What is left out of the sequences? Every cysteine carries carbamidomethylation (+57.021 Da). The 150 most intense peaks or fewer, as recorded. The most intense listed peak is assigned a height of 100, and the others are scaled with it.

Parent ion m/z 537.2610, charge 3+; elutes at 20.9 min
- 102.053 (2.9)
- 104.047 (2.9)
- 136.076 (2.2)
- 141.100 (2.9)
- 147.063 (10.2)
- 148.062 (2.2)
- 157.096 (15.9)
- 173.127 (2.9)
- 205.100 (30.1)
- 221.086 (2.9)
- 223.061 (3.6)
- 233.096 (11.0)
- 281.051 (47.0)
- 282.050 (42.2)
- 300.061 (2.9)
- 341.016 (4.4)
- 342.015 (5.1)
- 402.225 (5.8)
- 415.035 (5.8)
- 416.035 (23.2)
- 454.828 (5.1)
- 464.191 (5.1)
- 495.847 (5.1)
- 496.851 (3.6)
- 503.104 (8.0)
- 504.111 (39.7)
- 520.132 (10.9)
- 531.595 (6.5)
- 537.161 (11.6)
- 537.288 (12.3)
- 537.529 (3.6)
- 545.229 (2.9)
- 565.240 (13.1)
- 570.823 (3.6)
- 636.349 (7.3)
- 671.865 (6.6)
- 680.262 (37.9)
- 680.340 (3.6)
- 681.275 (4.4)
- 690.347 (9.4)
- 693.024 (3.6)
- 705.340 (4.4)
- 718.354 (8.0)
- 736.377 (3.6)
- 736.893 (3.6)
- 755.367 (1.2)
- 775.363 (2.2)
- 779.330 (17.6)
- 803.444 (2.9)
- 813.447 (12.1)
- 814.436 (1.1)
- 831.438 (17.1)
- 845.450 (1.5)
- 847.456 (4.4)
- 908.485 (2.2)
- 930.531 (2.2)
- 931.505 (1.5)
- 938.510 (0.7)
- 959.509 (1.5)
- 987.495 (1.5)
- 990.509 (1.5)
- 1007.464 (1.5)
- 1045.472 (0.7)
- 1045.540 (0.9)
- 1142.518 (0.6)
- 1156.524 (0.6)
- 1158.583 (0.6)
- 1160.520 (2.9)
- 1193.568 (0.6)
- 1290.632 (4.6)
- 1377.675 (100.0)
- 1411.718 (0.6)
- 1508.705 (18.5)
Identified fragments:
- y3 +CER, 464.191
- y4 +T, 565.240
- y5 +D, 680.262
- y6 +V, 779.330
- y10, 1290.632
- y11 +S, 1377.675
- y12 +M, 1508.705
- b2 +TM, 233.096
- b6, 718.354
- b7 +I, 831.438
- b9 +VD, 1045.540
- y9-NH3, 1160.520
- y11-H2O^2+, 680.340
- a2, 205.100
- a7, 803.444
- precursor-NH3^3+, 531.595
- imm E, 102.053
Matches:
1) TMSLREIVDTCER (confident, 99%)
PTMs: only the fixed ones | Elemental formula: C64H112N20O24S2 | Calculated monoisotopic mass: 1608.7600 Da | Mass error: +0.7 ppm | Explained intensity: 43% | Backbone bonds with an ion: 8 of 12 | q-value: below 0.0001 | Observed mass: 1608.761 Da

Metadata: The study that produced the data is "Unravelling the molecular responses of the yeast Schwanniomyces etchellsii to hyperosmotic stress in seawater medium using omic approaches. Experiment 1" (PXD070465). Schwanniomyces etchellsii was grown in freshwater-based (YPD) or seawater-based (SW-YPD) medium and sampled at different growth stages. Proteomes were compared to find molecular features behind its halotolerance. Sample conditions: organism: Schwanniomyces etchellsii; strain: CECT 11406; material: yeast cells. Proteins were cut into peptides with trypsin. MS/MS acquired on TripleTOF 6600+.